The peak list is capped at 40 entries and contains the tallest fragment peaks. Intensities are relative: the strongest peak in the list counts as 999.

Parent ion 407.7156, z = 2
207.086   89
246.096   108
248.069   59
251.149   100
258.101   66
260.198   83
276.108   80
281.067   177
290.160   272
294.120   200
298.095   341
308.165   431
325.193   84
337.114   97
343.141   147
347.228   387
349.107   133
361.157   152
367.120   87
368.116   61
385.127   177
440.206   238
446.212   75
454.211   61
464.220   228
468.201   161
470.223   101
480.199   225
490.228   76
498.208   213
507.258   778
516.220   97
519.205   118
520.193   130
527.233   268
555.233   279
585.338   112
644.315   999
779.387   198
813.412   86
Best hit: GLHC(cam)SLK, probability 99%
Elemental formula: C34H59N11O10S
Monoisotopic mass: 813.4167 Da
Error: -0.1 ppm
Share of listed intensity explained: 48%
Backbone bonds with an ion: 4 of 6
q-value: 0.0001
Source protein: DUF5076 domain-containing protein (CCNA_03825, A0A0H3CDA6)
Precursor neutral mass: 813.417 Da
Order not fixed by the main ion series: G1-L2, L6-K7
Assigned peaks:
y5 644.315
y4 507.258
y3 347.228
b5 555.233
b3-H2O 290.160
a4 440.206
int LHC(cam)S 498.208
int HC(cam)S 385.127
b4 468.201
int HC(cam)S-H2O 367.120
y2 260.198
y4-NH3 490.228

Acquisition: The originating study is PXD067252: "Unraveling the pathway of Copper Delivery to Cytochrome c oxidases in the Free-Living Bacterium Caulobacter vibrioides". Derived from Caulobacter vibrioides NA1000. Conditions of this sample: strain: NA1000; material: whole cells. The sample was digested using trypsin. Data acquired on timsTOF Pro.